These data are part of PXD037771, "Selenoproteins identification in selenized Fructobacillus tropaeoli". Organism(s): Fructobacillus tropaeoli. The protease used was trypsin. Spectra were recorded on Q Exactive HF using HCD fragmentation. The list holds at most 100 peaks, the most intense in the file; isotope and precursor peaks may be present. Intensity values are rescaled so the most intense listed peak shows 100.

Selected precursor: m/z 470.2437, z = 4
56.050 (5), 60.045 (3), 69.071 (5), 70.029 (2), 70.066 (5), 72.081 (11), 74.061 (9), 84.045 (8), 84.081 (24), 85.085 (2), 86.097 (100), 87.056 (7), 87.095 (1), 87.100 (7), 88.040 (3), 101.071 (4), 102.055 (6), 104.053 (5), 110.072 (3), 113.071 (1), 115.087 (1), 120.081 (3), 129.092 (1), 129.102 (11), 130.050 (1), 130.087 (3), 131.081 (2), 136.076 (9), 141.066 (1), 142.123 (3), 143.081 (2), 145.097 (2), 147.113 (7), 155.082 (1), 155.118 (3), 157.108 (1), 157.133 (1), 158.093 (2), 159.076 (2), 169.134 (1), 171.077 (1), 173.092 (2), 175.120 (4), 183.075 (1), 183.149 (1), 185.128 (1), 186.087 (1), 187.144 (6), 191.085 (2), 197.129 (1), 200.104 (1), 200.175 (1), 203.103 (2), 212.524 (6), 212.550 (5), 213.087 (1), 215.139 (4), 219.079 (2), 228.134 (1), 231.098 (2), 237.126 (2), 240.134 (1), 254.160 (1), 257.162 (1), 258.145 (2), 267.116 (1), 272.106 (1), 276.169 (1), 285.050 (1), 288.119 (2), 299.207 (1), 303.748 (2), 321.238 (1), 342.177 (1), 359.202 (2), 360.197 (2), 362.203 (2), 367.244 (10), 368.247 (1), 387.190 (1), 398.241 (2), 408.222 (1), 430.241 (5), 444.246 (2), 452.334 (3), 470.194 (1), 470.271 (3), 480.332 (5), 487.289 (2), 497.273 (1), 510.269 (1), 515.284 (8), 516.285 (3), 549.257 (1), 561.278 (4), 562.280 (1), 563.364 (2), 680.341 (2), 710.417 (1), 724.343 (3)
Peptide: RPIITEASMAQTEM(+15.99)KR, 85%
Formula: C77H136N24O26S2
Calculated monoisotopic mass: 1876.9499 Da
Mass error: -2.2 ppm
Share of listed intensity explained: 53%
Cleavages seen: 7 of 15
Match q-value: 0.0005
From protein: Large ribosomal subunit protein uL23 (rplW, A0A3F3HBM4)
Observed mass: 1876.946 Da
Residues whose order the peaks leave open: R1-P2, T5-E6, S8-Q11, T12-K15
Interpreted peaks:
m/z 86.097: immonium L/I
m/z 84.081: immonium K-NH3
m/z 367.244: b3
m/z 74.061: immonium T
m/z 84.045: immonium E-H2O
m/z 87.100: immonium L/I isotope
m/z 102.055: immonium E
m/z 480.332: b4
m/z 104.053: immonium M
m/z 70.066: immonium P
m/z 101.071: immonium Q
m/z 561.278: y4-H2O
m/z 175.120: y1
m/z 452.334: a4
m/z 60.045: immonium S
m/z 158.093: y1-NH3
m/z 85.085: immonium K-NH3 isotope
m/z 288.119: internal EAS
m/z 563.364: b5-H2O
m/z 680.341: y5
m/z 254.160: b2
m/z 562.280: y4-H2O isotope
m/z 710.417: b6
m/z 157.108: y1-H2O
m/z 368.247: b3 isotope
m/z 549.257: y9++